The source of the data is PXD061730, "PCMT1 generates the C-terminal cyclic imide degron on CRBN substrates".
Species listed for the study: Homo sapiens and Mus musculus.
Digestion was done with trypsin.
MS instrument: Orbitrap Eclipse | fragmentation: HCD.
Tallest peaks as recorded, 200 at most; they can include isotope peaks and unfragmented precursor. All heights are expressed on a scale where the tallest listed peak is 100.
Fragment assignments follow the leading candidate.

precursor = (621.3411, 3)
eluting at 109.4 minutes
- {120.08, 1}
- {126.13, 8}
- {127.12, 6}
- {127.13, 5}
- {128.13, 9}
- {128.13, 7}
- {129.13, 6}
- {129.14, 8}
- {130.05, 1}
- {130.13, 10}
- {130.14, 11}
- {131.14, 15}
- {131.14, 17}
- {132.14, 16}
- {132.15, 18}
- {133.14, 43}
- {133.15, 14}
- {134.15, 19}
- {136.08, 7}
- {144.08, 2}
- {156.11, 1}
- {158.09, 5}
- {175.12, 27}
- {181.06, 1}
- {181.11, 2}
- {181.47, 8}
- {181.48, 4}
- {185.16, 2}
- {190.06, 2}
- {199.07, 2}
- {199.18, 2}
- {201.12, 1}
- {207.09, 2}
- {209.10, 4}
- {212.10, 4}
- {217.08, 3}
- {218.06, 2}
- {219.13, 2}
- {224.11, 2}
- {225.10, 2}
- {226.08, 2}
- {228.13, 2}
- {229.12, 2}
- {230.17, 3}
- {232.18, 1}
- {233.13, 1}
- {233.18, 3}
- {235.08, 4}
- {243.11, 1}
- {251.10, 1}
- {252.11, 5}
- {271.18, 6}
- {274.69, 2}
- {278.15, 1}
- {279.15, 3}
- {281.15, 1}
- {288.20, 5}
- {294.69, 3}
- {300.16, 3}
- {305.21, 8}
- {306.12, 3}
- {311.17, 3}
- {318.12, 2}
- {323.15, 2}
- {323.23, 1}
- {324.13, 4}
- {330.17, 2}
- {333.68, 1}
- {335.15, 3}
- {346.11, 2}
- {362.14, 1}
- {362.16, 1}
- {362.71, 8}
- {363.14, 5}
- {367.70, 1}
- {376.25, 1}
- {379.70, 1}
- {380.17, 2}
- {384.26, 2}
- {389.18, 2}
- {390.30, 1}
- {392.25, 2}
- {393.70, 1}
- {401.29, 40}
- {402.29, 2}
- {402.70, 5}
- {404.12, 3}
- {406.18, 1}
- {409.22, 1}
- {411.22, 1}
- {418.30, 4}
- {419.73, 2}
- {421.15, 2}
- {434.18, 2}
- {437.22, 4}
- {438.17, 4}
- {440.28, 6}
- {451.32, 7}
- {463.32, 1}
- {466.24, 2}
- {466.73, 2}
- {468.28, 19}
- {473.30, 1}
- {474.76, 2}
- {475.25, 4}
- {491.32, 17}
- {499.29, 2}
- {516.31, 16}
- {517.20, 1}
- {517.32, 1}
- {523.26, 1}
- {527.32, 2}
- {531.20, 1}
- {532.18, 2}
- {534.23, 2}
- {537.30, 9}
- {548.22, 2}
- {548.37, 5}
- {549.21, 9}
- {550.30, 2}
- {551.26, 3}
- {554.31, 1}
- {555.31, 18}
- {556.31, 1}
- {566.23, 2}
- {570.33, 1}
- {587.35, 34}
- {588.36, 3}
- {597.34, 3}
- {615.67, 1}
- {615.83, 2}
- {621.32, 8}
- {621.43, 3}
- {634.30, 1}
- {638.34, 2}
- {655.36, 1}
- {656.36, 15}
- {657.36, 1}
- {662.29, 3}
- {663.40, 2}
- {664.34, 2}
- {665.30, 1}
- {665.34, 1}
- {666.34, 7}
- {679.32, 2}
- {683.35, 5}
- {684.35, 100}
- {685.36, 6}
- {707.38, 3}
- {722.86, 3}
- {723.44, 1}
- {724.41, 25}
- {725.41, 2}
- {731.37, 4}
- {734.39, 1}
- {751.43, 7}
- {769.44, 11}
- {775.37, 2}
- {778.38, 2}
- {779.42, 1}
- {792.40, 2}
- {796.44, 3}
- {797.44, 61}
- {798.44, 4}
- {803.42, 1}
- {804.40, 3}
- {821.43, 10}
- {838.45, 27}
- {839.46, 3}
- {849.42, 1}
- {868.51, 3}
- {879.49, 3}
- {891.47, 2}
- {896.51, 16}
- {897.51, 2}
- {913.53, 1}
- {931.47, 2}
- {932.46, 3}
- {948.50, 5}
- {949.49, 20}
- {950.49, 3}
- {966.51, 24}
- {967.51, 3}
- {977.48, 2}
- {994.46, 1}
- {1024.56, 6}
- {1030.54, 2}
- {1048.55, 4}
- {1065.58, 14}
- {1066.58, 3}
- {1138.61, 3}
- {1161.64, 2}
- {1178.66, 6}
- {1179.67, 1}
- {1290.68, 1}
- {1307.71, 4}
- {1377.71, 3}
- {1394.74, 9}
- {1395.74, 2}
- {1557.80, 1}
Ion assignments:
684.35 → b3
797.44 → b4
133.14 → tag reporter
401.29 → y3
587.35 → y5
175.12 → y1
838.45 → y7
724.41 → y6
966.51 → y8
949.49 → y8-NH3
468.28 → b1
134.15 → tag reporter
132.15 → tag reporter
555.31 → b2
131.14 → tag reporter
896.51 → b5
516.31 → y4
132.14 → tag reporter
131.14 → tag reporter
656.36 → a3
133.15 → tag reporter
1065.58 → y9
769.44 → a4
130.14 → tag reporter
821.43 → y7-NH3
130.13 → tag reporter
128.13 → tag reporter
537.30 → b2-H2O
1394.74 → y12
362.71 → y6++
129.14 → tag reporter
126.13 → tag reporter
305.21 → cleaved tag
136.08 → immonium Y
666.34 → b3-H2O
128.13 → tag reporter
271.18 → y2-NH3
685.36 → b3 M+1
1178.66 → y10
127.12 → tag reporter
440.28 → a1
1024.56 → b6
129.13 → tag reporter
127.13 → tag reporter
948.50 → y8-H2O
158.09 → y1-NH3
288.20 → y2
252.11 → internal NH
731.37 → b10++
324.13 → internal HAD
798.44 → b4 M+1
1048.55 → y9-NH3
438.17 → internal NHAD
209.10 → internal HA
475.25 → y8-NH3++
1307.71 → y11
437.22 → internal HADL
1138.61 → b7
1377.71 → y12-NH3
707.38 → y6-NH3
300.16 → internal ADL
967.51 → y8 M+1
839.46 → y7 M+1
217.08 → internal SE
868.51 → a5
950.49 → y8-NH3 M+1
1066.58 → y9 M+1
588.36 → y5 M+1
722.86 → b10-NH3++
499.29 → y4-NH3
228.13 → internal VQ
474.76 → y8-H2O++
199.07 → internal SE-H2O
181.11 → internal HA-CO
323.15 → internal NHA
330.17 → internal SEL
527.32 → a2
402.29 → y3 M+1
897.51 → b5 M+1
1395.74 → y12 M+1
725.41 → y6 M+1
1161.64 → y10-NH3
419.73 → y7++
224.11 → internal NH-CO
384.26 → y3-NH3
380.17 → internal QNH
229.12 → internal DL
1557.80 → b11-NH3
201.12 → internal DL-CO
517.32 → y4 M+1
556.31 → b2 M+1
570.33 → y5-NH3
243.11 → internal QN
779.42 → b4-H2O
411.22 → y7-NH3++
615.67 → p-NH3+++
657.36 → a3 M+1
1290.68 → y11-NH3
1179.67 → y10 M+1
ID: [TMTpro]-YSELVQNHADLLR
Reliability: firm
Next best: none
PTMs: a TMTpro tag on the N-terminus
Monoisotopic mass: 1861.0019 Da
Error: -0.2 ppm
Share of listed intensity explained: 79%
Backbone bonds with an ion: 12 of 12
Observed mass: 1861.001 Da
Residues whose order the peaks leave open: none